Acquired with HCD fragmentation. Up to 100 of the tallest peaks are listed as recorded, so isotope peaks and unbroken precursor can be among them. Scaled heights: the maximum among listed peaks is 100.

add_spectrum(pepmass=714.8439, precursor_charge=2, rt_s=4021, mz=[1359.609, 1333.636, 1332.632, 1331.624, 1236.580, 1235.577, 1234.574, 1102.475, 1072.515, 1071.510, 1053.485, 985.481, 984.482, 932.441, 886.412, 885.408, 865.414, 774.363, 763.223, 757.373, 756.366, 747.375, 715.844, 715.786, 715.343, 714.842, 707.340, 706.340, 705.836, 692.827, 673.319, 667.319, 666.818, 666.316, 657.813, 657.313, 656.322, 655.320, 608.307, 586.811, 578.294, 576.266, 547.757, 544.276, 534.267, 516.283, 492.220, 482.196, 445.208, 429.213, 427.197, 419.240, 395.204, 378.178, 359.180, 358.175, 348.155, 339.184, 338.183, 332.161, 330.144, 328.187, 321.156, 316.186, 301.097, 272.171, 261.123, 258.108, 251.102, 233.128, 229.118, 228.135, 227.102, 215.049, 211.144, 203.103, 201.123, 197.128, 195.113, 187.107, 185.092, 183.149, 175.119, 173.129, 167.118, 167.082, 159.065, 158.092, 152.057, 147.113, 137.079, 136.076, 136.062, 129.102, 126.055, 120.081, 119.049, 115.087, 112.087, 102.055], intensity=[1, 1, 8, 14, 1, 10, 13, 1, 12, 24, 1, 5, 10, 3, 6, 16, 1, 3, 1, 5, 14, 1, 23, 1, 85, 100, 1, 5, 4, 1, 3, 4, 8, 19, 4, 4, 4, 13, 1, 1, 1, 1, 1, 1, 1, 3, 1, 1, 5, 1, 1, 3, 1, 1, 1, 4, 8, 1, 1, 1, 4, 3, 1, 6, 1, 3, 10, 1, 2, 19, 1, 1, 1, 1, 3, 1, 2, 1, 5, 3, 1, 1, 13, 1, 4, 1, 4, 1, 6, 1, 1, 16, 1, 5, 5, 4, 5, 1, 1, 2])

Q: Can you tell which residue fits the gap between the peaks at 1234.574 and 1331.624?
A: The separation is 97.050, consistent with proline (P) at residue mass 97.053.

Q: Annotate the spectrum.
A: y1 +R (175.119) | y2 +Y (338.183) | y3 +G (395.204) | y5 +PY (655.320) | y6 +T (756.366) | y7 +E (885.408) | y8 +V (984.482) | y9 +S (1071.510) | y10 +Y (1234.574) | y11 +P (1331.624) | y11++ (666.316) | b2 +PP (195.113) | b3 +Y (358.175) | b4 +S (445.208) | b5 +V (544.276) | b6 +E (673.319) | b7 +T (774.363) | y1-NH3 (158.092) | y2-NH3 (321.156) | y3-NH3 (378.178) | y11-H2O++ (657.313) | b4-H2O (427.197) | a2 (167.118) | a5 (516.283) | p-H2O++ (705.836) | p++ (714.842) | int SV (187.107) | int VE-CO (201.123) | int VE (229.118) | int PY-CO (233.128) | int YS (251.102) | int PY (261.123) | int PYS-H2O (330.144) | int PYS (348.155) | int PYSVE (576.266) | E immonium (102.055) | R-NH3 immonium (112.087) | Y immonium (136.076) | Y immonium iso1 (137.079) | b3 iso1 (359.180) | y5 iso1 (656.322) | y11-H2O++ iso1 (657.813) | y11++ iso1 (666.818) | y11++ iso2 (667.319) | p-H2O++ iso1 (706.340) | p++ iso1 (715.343) | p++ iso2 (715.844) | y6 iso1 (757.373) | y7 iso1 (886.412) | y8 iso1 (985.481) | y9 iso1 (1072.515) | y10 iso1 (1235.577) | y10 iso2 (1236.580) | y11 iso1 (1332.632) | y11 iso2 (1333.636)

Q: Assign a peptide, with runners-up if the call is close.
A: {"PPYSVETPYGYR": 0.99}

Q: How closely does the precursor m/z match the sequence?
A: Calculation gives m/z 714.8433, hence an error of +0.8 ppm.